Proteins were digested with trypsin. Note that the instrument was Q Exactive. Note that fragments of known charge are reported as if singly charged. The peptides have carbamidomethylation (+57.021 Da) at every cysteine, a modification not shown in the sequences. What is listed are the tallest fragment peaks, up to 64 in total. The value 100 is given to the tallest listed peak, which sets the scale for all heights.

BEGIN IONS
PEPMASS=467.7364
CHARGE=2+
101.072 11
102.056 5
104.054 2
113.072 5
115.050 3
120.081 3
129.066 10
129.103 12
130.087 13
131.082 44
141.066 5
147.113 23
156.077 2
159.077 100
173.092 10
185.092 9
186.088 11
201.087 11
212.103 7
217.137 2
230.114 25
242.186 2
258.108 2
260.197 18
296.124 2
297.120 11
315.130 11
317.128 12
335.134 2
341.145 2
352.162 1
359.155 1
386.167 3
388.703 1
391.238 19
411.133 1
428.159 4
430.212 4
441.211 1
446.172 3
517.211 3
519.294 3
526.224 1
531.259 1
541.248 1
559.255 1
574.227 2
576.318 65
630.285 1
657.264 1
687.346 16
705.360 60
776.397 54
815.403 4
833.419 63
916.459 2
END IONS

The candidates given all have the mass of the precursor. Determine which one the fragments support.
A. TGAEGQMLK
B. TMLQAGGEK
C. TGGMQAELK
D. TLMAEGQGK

Choice A, TGAEGQMLK. Series b and y, matched ions: 12 for A, 2 for B, 6 for C and 2 for D.

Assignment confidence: confident, 99%
Ion assignments: 147.113 = y1, 260.197 = y2, 391.238 = y3, 519.294 = y4, 576.318 = y5, 705.360 = y6, 776.397 = y7, 388.703 = y7^2, 833.419 = y8, 159.077 = b2, 230.114 = b3, 359.155 = b4, 129.103 = y1-18, 130.087 = y1-17, 242.186 = y2-18, 687.346 = y6-18, 815.403 = y8-18, 141.066 = b2-18, 212.103 = b3-18, 341.145 = b4-18, 526.224 = b6-18, 657.264 = b7-18, 131.082 = a2, 129.066 = internal-GA, 173.092 = internal-AE-28, 186.088 = internal-GQ, 201.087 = internal-AE, 258.108 = internal-GAE, 297.120 = internal-EGQ-18, 315.130 = internal-EGQ, 317.128 = internal-GQM, 386.167 = internal-AEGQ, 430.212 = internal-GQML, 446.172 = internal-EGQM, 101.072 = immonium Q, 102.056 = immonium E, 104.054 = immonium M